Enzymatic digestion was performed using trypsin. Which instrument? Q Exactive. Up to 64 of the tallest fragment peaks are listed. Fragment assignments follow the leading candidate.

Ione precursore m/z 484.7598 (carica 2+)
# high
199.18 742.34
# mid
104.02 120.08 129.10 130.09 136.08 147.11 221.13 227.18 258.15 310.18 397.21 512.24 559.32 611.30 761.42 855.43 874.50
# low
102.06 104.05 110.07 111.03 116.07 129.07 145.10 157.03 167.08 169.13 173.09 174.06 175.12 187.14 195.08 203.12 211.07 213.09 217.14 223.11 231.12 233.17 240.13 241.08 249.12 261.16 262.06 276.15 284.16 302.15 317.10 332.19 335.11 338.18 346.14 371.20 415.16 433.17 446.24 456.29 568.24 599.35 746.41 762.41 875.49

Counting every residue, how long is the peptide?
Length: 8 residues.

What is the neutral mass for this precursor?
Taking the proton mass 1.00728 off the m/z and then multiplying by 2 gives 967.505 Da.

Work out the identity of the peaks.
147.11  y1+ +K
310.18  y2+ +Y
397.21  y3+ +S
512.24  y4+ +D
611.30  y5+ +V
742.34  y6+ +M
855.43  y7+ +I
227.18  b2+ +II
129.10  y1-H2O+
130.09  y1-NH3+
199.18  a2+
203.12  internal MV-CO
231.12  internal MV
346.14  internal MVD
433.17  internal MVDS
104.05  imm(M)
136.08  imm(Y)

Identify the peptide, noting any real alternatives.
{"IIMVDSYK": "95%", "LIMVDSYK": "5%"}
These differ only by I and L, which have the same mass.